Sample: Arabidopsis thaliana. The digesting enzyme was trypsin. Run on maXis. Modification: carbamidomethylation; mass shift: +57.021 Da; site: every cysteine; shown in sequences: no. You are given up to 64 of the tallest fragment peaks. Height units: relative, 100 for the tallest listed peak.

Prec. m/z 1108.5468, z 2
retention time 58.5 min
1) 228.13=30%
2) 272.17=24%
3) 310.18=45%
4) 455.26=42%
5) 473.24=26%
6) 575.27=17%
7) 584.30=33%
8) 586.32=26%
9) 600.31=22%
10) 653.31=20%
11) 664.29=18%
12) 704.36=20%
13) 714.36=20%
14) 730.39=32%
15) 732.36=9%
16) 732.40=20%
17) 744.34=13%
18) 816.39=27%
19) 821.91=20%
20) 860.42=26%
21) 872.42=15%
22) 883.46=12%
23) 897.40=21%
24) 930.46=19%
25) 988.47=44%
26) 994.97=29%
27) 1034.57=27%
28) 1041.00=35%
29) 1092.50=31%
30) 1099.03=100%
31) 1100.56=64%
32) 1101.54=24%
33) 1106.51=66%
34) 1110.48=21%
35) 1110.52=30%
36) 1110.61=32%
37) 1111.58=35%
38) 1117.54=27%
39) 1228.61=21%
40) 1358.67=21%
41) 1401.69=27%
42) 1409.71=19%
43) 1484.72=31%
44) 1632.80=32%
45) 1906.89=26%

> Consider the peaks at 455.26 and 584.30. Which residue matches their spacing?
The gap equals 129.04 and corresponds to glutamate (E), which has a residue mass of 129.04.

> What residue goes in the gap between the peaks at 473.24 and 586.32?
For a gap of 113.08, the match is leucine or isoleucine (L/I), with residue mass 113.08.

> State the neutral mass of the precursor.
2215.079 Da, i.e. (m/z − 1.00728) × 2.

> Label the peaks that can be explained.
310.18,y2
473.24,y3
586.32,y4
930.46,y7
1100.56,y9
1228.61,y10
1632.80,y13
994.97,y16++
228.13,b2
455.26,b4
584.30,b5
988.47,b8
1906.89,b16
872.42,y14-H2O++
714.36,b6-NH3
1484.72,b13-NH3

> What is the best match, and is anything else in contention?
NIINEFQEQGLNTELYYK, 0.99

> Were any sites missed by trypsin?
No site was missed.

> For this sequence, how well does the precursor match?
Calculation gives m/z 1108.5471, hence an error of -0.3 ppm.

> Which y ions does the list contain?
y2, y3, y4, y7, y9, y10, y13 and y16.